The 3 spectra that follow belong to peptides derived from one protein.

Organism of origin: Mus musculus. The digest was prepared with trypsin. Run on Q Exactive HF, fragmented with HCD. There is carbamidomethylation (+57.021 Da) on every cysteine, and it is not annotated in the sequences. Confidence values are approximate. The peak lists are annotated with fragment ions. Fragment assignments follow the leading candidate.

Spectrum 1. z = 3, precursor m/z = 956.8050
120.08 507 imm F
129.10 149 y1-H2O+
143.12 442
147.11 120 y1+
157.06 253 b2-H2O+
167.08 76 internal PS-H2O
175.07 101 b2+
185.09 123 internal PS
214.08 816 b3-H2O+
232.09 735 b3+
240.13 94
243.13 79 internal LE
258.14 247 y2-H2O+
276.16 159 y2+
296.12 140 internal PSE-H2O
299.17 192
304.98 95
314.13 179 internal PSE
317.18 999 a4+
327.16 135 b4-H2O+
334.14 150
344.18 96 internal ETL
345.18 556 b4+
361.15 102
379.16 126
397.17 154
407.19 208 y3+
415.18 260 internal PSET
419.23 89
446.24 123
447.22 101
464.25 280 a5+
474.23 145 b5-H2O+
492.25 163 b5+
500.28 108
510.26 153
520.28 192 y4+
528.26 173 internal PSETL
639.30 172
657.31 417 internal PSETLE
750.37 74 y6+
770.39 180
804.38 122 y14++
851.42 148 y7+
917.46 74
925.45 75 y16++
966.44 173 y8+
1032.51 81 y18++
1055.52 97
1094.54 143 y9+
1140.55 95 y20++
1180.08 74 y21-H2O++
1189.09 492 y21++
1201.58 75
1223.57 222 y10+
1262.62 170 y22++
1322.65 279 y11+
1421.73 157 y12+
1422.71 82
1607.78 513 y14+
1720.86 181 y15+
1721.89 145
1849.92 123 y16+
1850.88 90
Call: SSGIFPSETLEIGEVVEKDTTELMEK
Estimated confidence: 0.99
Lower-ranked matches: none

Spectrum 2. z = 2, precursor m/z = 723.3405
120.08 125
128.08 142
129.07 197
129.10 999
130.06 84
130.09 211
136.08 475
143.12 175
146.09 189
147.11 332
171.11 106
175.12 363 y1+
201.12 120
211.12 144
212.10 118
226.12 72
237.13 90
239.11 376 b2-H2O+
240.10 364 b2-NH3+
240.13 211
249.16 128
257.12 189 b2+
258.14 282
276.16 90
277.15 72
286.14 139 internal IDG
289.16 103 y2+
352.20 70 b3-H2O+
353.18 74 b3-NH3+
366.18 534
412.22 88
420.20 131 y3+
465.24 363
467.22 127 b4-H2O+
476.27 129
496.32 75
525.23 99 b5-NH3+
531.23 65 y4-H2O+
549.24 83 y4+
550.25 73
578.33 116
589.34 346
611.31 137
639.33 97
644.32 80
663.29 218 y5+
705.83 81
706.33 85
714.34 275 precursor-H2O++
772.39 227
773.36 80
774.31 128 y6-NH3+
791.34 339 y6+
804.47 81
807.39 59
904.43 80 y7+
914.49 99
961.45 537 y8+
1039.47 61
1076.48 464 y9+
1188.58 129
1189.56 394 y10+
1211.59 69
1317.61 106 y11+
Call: QQIDGLQNEMNR
Estimated confidence: 0.99
Lower-ranked matches: none
Probable co-eluting peptide: KESGELYYSIEK (2+, m/z 723.36): y1+ 147.11, b2+ 258.14, y2+ 276.16, y4+ 476.27, y5+ 639.33, b6+ 644.32, y10+ 1188.58

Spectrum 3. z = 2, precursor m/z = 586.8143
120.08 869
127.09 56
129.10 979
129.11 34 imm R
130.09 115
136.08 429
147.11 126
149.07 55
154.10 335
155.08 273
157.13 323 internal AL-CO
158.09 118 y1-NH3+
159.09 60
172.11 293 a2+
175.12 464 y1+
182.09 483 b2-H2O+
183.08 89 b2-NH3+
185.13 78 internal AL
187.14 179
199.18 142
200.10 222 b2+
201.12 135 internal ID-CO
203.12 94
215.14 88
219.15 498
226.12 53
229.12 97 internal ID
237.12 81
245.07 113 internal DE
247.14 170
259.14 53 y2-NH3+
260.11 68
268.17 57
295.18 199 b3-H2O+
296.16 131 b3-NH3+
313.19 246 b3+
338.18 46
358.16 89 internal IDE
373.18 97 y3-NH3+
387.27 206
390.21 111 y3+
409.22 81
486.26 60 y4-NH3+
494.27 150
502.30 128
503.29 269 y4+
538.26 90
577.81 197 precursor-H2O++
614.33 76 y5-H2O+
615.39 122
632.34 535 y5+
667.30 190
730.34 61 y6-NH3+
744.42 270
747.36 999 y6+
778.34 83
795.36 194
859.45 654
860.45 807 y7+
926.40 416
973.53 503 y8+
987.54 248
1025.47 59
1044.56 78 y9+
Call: QALIDELNTR
Estimated confidence: 0.99
Lower-ranked matches: none
Probable co-eluting peptide: FVMQEEFSR (2+, m/z 586.77): b2+ 247.14, y3+ 409.22, y4+ 538.26, y5+ 667.30, y6+ 795.36, y7+ 926.40, y8+ 1025.47

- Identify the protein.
  A-kinase anchor protein 9 (Akap9, Q70FJ1).